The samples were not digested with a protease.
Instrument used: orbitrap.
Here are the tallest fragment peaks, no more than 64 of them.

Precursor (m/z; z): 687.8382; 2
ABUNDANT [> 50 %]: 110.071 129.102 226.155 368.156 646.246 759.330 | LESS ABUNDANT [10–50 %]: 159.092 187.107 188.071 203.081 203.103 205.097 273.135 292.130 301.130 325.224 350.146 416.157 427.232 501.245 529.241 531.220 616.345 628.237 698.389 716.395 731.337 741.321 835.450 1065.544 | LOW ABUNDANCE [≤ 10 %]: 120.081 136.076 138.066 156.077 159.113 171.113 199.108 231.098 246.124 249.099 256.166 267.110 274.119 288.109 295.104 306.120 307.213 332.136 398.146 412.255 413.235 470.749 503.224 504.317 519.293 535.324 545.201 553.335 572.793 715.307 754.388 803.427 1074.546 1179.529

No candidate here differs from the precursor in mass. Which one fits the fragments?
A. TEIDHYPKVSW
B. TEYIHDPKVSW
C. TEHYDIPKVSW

TEHYDIPKVSW, choice C. How many b and y ions does each candidate match? 7 for A, 7 for B and 10 for C.

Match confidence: secure
Ions assigned: 646.246 = b5 | 110.071 = imm. H | 226.155 = internal-PK | 759.330 = b6 | 368.156 = b3 | 292.130 = y2 | 205.097 = y1 | 416.157 = internal-HYD | 529.241 = internal-HYDI | 616.345 = y5 | 731.337 = a6 | 159.092 = imm. W | 628.237 = b5-H2O | 325.224 = internal-PKV | 350.146 = b3-H2O | 273.135 = internal-HY-CO | 301.130 = internal-HY | 187.107 = internal-VS | 1065.544 = b9-H2O | 531.220 = b4 | 741.321 = b6-H2O | 203.103 = a2 | 136.076 = imm. Y | 412.255 = internal-PKVS | 159.113 = internal-VS-CO | 519.293 = y4 | 503.224 = a4 | 267.110 = internal-EH | 545.201 = internal-EHYD | 572.793 = y9++ | 231.098 = b2 | 249.099 = internal-EH-H2O | 274.119 = y2-H2O